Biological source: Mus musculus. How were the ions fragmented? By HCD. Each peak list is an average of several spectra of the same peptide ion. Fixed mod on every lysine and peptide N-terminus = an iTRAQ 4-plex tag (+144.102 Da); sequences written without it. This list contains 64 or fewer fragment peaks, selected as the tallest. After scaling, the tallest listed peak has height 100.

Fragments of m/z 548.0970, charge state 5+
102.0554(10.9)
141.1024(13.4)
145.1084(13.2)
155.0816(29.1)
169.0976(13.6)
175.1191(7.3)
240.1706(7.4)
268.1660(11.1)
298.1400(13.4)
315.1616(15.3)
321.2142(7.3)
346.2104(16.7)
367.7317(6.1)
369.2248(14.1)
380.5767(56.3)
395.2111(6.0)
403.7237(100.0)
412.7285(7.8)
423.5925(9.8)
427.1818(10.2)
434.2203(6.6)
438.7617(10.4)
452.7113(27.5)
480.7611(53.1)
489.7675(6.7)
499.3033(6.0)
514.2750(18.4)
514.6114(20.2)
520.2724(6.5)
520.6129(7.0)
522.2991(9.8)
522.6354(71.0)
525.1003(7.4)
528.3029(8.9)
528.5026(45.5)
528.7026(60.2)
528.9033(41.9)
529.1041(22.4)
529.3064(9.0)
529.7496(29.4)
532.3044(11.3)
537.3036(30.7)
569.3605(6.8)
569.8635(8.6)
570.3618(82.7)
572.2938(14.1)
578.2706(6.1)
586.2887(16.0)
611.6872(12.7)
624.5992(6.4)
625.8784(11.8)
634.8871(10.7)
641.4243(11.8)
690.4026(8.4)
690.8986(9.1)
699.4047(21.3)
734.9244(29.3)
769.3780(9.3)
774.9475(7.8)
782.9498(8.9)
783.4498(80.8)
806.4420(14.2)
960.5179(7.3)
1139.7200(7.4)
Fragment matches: 175.1191 y_1 +R | 369.2248 y_3 +PP | 641.4243 y_4 +K | 321.2142 y_4^2 | 1139.7200 y_7 +PKE | 570.3618 y_7^2 | 380.5767 y_7^3 | 634.8871 y_8^2 +E | 423.5925 y_8^3 | 699.4047 y_9^2 +E | 734.9244 y_10^2 +A | 783.4498 y_11^2 +P | 522.6354 y_11^3 | 611.6872 y_14^3 +PGL | 452.7113 b_6^2 | 529.7496 b_8^2 +PG | 586.2887 b_9^2 +L | 625.8784 y_8-18^2 | 690.4026 y_9-18^2 | 690.8986 y_9-17^2 | 346.2104 b_5-98^2 | 806.4420 b_6-98 | 403.7237 b_6-98^2 | 960.5179 b_8-98 | 480.7611 b_8-98^2 | 537.3036 b_9-98^2 | 528.5026 prec-98^5 | 141.1024 int(PA-28) | 155.0816 int(PG) | 169.0976 int(PA) | 268.1660 int(PGL) | 298.1400 int(PAE) | 427.1818 int(PAEE) | 499.3033 int(EPK) | 102.0554 imm E | 145.1084 intact tag | 528.7026 prec-98^5 M+1 | 528.9033 prec-98^5 M+2 | 529.1041 prec-98^5 M+3
Best candidate: IHRAS[+79.9663]DPGLPAEEPKEKPPR
ID confidence: very strong
Monoisotopic mass: 2735.4485 Da | Cleavages seen: 10 of 19 | Protein: Multifunctional protein CAD (Cad, B2RQC6) | Taxon: Mus musculus | Stretches of unproven order: I1-D6, P7-G8, P14-E16